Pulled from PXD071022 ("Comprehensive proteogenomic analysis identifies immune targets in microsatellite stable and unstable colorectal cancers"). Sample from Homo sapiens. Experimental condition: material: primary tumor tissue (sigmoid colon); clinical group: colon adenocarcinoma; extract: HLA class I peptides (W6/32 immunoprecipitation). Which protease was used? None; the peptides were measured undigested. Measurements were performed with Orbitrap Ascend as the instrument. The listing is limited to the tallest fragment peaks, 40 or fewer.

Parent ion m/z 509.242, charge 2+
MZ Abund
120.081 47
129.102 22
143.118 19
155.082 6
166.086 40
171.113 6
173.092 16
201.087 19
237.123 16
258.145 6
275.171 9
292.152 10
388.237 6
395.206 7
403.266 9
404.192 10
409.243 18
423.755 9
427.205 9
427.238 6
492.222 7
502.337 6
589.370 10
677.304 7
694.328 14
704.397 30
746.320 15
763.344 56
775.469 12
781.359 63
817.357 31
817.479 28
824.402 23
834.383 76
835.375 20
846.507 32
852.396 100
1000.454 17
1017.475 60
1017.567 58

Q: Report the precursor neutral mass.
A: 1016.469 Da, obtained as 2 × (m/z − 1.00728).

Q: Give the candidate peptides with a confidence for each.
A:
#1 KEHNGQSAF [99%]

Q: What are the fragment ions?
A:
| m/z | ion |
|---|---|
| 166.086 | y(1)+ |
| 237.123 | y(2)+ |
| 258.145 | b(2)+ |
| 395.206 | b(3)+ |
| 694.328 | b(6)+ |
| 781.359 | b(7)+ |
| 852.396 | b(8)+ |
| 492.222 | b(4)-NH3+ |
| 677.304 | b(6)-NH3+ |
| 763.344 | b(7)-H2O+ |
| 834.383 | b(8)-H2O+ |
| 835.375 | b(8)-NH3+ |
| 824.402 | a(8)+ |
| 1017.475 | p+ |
| 120.081 | immonium F |
Likely co-fragmented peptide: AEIDSVKKQ, 2+, precursor 509.28. Ions: b(2)+ 201.087, y(2)+ 275.171, y(3)+ 403.266, y(4)+ 502.337, y(5)+ 589.370, y(6)+ 704.397, y(7)+ 817.479